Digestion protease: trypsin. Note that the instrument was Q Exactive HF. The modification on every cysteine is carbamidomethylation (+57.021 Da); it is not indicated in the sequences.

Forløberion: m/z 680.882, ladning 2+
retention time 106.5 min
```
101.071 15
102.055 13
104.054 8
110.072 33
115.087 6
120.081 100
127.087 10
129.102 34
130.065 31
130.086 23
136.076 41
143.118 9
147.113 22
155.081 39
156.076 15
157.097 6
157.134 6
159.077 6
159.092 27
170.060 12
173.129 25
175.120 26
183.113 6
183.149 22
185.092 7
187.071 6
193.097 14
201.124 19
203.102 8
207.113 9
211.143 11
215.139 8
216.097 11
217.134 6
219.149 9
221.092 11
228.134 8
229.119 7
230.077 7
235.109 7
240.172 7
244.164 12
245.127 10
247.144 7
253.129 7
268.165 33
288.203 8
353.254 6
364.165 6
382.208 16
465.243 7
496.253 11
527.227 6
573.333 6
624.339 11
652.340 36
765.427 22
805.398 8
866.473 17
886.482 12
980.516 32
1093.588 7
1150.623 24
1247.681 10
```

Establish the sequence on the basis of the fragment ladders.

Given a precursor m/z of 680.882 and a charge of 2+, the neutral mass equals 1359.749 Da.

With water plus a proton (19.018) as the starting point, the y ladder from the C-terminus reads:
y1 175.120: +156.102 = R
y(n) 496.253: +321.133 = residues not identified by this step
y(n) 652.340: +156.087 = a gap, perhaps R, or G + V
y(n) 765.427: +113.087 = L/I
y(n) 866.473: +101.046 = T
y(n) 980.516: +114.043 = N
y(n) 1093.588: +113.072 = L/I
y(n) 1150.623: +57.035 = G
y(n) 1247.681: +97.058 = P
Between the last y ion and the whole peptide (MH+): 113.08 = L/I

b series, N-terminal residue first, counted from a proton (1.007):
b2 211.143: +210.136 = a gap, perhaps L/I + P
b3 268.165: +57.022 = G

Reading, N- to C-terminus: LPGLNTL{156.087}{321.133}R (unresolved stretches are given as masses). Read L as L or I.

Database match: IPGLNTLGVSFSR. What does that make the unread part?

156.087: GV, 156.090 by calculation
321.133: SFS, 321.132 by calculation
Total: 1359.751 Da calculated, 1359.749 Da from the precursor.

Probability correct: 0.99
Peak labels: 120.081 F immonium | 175.120 y1 | 183.149 a2 | 211.143 b2 | 240.172 a3 | 245.127 y2-NH3 | 268.165 b3 | 382.208 PGLN internal | 496.253 y4 | 624.339 y12(2+) | 652.340 y6 | 765.427 y7 | 866.473 y8 | 980.516 y9 | 1093.588 y10 | 1150.623 y11 | 1247.681 y12